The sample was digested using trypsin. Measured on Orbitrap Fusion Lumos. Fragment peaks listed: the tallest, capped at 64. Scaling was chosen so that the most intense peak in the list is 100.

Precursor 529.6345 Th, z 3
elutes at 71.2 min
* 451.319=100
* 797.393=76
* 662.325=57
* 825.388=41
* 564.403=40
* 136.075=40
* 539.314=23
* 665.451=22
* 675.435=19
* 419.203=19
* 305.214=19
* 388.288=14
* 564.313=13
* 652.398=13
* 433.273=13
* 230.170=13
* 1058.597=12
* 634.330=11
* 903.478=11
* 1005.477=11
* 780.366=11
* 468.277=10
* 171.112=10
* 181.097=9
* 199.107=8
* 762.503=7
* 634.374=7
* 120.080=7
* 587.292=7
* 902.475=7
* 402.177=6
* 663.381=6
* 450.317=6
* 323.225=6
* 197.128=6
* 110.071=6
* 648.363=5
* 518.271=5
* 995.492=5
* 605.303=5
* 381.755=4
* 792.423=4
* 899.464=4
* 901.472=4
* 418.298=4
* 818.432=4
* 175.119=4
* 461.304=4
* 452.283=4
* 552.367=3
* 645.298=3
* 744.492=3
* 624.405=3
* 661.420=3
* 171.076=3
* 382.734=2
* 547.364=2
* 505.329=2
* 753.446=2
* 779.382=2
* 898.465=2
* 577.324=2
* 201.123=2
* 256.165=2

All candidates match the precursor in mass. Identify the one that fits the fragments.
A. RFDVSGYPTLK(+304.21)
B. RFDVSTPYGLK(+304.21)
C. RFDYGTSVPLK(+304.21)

Candidate A.

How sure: very strong, 99%
Peak labels:
120.080: imm. F
136.075: imm. Y
171.112: PT-CO internal
181.097: PT-H2O internal
199.107: PT internal
305.214: whole tag
381.755: y4^2+
402.177: b3-NH3
419.203: b3
451.319: y1
518.271: b4
564.403: y2
587.292: b5-H2O
605.303: b5
634.330: a6
645.298: b6-NH3
662.325: b6
665.451: y3
744.492: y4-H2O
762.503: y4
797.393: a7
825.388: b7
1005.477: b9-H2O